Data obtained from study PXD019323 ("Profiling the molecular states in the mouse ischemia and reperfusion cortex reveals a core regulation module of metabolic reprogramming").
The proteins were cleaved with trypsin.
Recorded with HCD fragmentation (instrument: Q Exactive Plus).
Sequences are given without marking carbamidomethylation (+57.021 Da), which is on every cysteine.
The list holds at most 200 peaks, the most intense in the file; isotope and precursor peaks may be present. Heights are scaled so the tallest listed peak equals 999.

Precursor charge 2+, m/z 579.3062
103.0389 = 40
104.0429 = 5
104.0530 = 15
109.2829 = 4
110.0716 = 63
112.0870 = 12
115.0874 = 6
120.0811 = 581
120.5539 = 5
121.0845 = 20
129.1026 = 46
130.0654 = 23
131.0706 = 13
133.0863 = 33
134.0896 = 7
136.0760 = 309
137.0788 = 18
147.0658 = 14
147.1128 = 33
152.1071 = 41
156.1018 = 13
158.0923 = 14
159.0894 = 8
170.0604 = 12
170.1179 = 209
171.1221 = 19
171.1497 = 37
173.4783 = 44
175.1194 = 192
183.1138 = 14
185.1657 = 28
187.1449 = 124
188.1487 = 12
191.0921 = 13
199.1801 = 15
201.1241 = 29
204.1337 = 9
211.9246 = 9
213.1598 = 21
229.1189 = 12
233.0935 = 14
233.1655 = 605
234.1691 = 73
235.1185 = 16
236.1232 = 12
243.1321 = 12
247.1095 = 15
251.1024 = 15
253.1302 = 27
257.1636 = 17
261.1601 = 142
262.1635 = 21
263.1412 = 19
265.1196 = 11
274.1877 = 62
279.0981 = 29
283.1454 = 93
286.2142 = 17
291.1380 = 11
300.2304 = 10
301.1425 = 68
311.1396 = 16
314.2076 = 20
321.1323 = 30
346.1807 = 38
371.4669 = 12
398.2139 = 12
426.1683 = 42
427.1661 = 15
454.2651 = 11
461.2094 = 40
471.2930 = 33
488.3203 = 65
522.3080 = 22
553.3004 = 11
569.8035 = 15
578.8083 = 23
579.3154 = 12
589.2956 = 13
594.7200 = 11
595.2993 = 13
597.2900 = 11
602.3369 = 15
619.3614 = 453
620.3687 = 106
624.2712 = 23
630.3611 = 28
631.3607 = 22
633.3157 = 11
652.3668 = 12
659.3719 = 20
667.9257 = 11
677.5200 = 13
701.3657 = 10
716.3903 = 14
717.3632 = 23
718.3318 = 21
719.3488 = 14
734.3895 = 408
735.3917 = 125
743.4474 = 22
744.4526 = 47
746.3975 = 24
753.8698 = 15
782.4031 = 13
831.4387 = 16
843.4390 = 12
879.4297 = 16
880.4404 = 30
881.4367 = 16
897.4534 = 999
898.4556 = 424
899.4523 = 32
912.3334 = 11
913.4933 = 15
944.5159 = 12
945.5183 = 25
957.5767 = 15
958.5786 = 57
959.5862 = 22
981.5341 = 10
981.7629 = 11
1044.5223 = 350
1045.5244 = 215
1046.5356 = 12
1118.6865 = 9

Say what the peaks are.
M immonium at 104.0530 | R-17 immonium at 112.0870 | F immonium at 120.0811 | F immonium 13C at 121.0845 | Y immonium at 136.0760 | Y immonium 13C at 137.0788 | y1-17 at 158.0923 | y1 at 175.1194 | a2 at 233.1655 | a2 13C at 234.1691 | YD-28 internal at 251.1024 | y2-17 at 257.1636 | b2 at 261.1601 | b2 13C at 262.1635 | y2 at 274.1877 | YD internal at 279.0981 | FY-28 internal at 283.1454 | K[+86.0368]V-28 internal at 286.2142 | FY internal at 311.1396 | K[+86.0368]V internal at 314.2076 | MK[+86.0368] internal at 346.1807 | FYD internal at 426.1683 | DMK[+86.0368] internal at 461.2094 | y3-17 at 471.2930 | y3 at 488.3203 | y4-17 at 602.3369 | y4 at 619.3614 | y4 13C at 620.3687 | YDMK[+86.0368] internal at 624.2712 | y5-17 at 717.3632 | y5 at 734.3895 | y5 13C at 735.3917 | y6 at 897.4534 | y6 13C at 898.4556 | y6 13C2 at 899.4523 | y7 at 1044.5223 | y7 13C at 1045.5244 | y7 13C2 at 1046.5356

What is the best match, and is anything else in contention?
IFYDMK[+86.0368]VR (90%)

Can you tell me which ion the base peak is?
The ion observed at m/z 897.4534 is y6. It represents the last 6 residues (YDMKVR), charge 1+.